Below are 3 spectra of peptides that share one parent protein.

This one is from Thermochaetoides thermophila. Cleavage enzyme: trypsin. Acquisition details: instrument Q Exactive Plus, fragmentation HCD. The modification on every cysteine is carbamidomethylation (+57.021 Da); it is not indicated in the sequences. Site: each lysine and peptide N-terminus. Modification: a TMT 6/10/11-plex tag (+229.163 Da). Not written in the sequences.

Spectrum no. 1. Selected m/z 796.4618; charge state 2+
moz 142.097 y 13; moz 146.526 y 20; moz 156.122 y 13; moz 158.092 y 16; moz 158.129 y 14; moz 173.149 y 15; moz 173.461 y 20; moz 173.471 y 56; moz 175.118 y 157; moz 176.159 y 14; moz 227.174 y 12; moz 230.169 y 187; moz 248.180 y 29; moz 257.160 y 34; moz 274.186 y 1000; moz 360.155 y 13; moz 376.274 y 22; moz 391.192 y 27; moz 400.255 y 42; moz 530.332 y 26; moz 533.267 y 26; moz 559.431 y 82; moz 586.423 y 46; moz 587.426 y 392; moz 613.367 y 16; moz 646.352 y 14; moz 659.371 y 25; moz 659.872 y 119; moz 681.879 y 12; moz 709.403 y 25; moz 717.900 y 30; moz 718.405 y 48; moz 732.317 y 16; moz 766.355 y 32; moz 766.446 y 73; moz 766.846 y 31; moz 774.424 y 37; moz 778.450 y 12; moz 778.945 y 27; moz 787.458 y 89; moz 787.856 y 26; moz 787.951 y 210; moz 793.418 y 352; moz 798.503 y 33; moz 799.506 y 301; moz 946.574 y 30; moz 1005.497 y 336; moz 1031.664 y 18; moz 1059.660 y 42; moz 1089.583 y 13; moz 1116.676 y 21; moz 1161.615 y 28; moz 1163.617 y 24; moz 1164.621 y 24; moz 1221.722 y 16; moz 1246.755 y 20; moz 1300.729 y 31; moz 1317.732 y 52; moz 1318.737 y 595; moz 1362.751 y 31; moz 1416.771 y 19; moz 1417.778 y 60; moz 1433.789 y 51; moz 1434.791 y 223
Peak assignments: y(1) at 175.12, y(2) at 274.19, y(5) at 533.27, y(6) at 646.35, y(7) at 793.42, y(9) at 1005.50, b(1) at 587.43, b(3) at 799.51, b(4) at 946.57, b(5) at 1059.66, b(5)^2 at 530.33, b(6) at 1116.68, b(8) at 1318.74, b(8)^2 at 659.87, b(9)^2 at 709.40, y(1)-NH3 at 158.09, y(2)-NH3 at 257.16, b(8)-H2O at 1300.73, a(1) at 559.43, a(5) at 1031.66, parent-H2O^2 at 787.46, parent-NH3^2 at 787.95, internal PDF at 360.16, intact tag at 230.17
Proposed peptides: {"KPDFIGSDVR": "99%"}

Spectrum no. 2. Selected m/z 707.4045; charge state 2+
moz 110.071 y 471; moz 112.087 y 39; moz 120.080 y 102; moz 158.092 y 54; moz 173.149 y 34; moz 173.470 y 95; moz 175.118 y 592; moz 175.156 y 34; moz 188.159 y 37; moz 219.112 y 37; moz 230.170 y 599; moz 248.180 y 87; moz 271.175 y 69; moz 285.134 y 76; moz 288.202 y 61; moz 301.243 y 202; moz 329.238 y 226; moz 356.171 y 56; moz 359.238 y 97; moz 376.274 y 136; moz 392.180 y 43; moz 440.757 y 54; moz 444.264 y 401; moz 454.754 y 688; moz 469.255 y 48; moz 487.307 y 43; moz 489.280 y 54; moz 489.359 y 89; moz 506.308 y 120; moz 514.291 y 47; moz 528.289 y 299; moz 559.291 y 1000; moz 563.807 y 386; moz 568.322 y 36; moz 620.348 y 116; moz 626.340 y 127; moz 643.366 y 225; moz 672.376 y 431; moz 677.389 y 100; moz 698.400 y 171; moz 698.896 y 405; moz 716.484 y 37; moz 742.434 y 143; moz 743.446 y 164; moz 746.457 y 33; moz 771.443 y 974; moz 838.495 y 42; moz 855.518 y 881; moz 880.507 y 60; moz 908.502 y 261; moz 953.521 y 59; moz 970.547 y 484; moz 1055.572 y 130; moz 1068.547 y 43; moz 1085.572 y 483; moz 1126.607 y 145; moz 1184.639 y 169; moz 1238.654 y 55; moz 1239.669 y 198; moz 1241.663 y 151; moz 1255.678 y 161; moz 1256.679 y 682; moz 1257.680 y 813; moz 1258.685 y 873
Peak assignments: y(1) at 175.12, y(2) at 288.20, y(3) at 359.24, y(4) at 506.31, y(5) at 643.37, y(6) at 742.43, y(7) at 855.52, y(8) at 970.55, y(9) at 1085.57, b(1) at 329.24, b(2) at 444.26, b(3) at 559.29, b(4) at 672.38, b(5) at 771.44, b(6) at 908.50, b(6)^2 at 454.75, b(7) at 1055.57, b(7)^2 at 528.29, b(8) at 1126.61, b(8)^2 at 563.81, b(9)^2 at 620.35, y(1)-NH3 at 158.09, y(2)-NH3 at 271.18, y(4)-NH3 at 489.28, y(5)-NH3 at 626.34, y(7)-NH3 at 838.50, y(8)-NH3 at 953.52, y(9)-NH3 at 1068.55, a(1) at 301.24, a(5) at 743.45, a(6) at 880.51, parent-H2O^2 at 698.40, parent-NH3^2 at 698.90, internal FA at 219.11, internal HF at 285.13, internal HFA at 356.17, internal HFAL at 469.26, Imm-H at 110.07, Imm-R-NH3 at 112.09, Imm-F at 120.08, intact tag at 230.17
Proposed peptides: {"VDDLVHFALR": "99%"}

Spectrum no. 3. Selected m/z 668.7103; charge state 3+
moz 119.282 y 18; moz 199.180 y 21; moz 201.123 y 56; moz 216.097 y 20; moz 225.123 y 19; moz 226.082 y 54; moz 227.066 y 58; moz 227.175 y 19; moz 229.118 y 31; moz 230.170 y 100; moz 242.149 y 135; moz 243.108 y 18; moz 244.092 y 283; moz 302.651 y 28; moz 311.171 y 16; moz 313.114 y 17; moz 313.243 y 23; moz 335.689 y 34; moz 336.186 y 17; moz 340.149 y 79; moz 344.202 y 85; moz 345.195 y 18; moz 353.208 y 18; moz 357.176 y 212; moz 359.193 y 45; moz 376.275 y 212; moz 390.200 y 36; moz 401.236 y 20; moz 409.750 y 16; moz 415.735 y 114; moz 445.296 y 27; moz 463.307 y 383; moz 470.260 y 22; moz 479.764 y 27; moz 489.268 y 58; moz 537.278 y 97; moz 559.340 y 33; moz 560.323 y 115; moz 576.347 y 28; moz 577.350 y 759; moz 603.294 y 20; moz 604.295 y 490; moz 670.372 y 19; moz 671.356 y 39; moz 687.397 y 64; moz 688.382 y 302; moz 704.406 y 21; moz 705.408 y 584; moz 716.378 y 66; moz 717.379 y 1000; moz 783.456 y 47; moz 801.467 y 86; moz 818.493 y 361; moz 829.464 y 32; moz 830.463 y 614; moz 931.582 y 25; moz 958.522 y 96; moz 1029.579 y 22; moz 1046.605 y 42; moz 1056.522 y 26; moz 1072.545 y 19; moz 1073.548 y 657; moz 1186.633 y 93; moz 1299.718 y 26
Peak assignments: y(1) at 376.28, y(2) at 463.31, y(3) at 577.35, y(4) at 705.41, y(4)^2 at 353.21, y(5) at 818.49, y(5)^2 at 409.75, y(6) at 931.58, y(7) at 1046.61, b(1) at 390.20, b(2) at 489.27, b(3) at 604.30, b(4) at 717.38, b(5) at 830.46, b(6) at 958.52, b(7) at 1073.55, b(8) at 1186.63, b(9) at 1299.72, y(2)-H2O at 445.30, y(3)-H2O at 559.34, y(3)-NH3 at 560.32, y(4)-H2O at 687.40, y(4)-NH3 at 688.38, y(4)-H2O^2 at 344.20, y(5)-NH3 at 801.47, y(5)-NH3^2 at 401.24, y(7)-NH3 at 1029.58, b(7)-NH3 at 1056.52, internal IL-CO at 199.18, internal DI-CO at 201.12, internal QD-CO at 216.10, internal IL at 227.18, internal DI at 229.12, internal LQ at 242.15, internal QN at 243.11, internal QD at 244.09, internal LQD at 357.18, internal DILQ at 470.26, intact tag at 230.17
Proposed peptides: {"CVDILQDILQNSK": "99%"}

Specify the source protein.
mitochondrial processing peptidase (CTHT_0055060, G0SBW8, Chaetomium thermophilum).

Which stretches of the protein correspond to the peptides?
CVDILQDILQNSK (174-186), KPDFIGSDVR (300-309), VDDLVHFALR (399-408).

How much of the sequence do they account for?
33 of 513 residues, which is 6%.